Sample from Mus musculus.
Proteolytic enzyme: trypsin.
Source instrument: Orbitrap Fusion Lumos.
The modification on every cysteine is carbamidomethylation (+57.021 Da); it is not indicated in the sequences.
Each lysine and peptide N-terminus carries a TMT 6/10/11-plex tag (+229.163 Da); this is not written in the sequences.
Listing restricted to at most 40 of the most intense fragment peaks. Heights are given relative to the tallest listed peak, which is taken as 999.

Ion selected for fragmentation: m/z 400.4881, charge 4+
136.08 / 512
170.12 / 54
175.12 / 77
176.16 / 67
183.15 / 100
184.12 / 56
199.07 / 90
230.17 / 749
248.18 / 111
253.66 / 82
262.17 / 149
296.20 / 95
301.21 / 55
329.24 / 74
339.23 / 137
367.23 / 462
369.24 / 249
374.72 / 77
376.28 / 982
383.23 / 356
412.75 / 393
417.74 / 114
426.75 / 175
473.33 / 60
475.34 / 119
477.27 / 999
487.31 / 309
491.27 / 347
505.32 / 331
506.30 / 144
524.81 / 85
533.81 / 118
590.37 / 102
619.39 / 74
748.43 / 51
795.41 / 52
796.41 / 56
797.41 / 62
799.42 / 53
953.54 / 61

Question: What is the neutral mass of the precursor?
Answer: Take the m/z, subtract 1.00728, multiply what remains by 4, and you get 1597.923 Da.

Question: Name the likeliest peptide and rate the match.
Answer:
* HRIESELEK 99%

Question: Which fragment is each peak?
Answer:
mz,ion
184.12,b1(2+)
230.17,whole tag
253.66,b2-17(2+)
262.17,b2(2+)
339.23,a1
367.23,b1
374.72,b4-17(2+)
376.28,y1
383.23,b4(2+)
417.74,y5(2+)
426.75,b5(2+)
487.31,y2-18
491.27,b6(2+)
505.32,y2
506.30,b2-17
619.39,b3-17
748.43,b4-17

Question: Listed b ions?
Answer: b1, b2, b4, b5 and b6.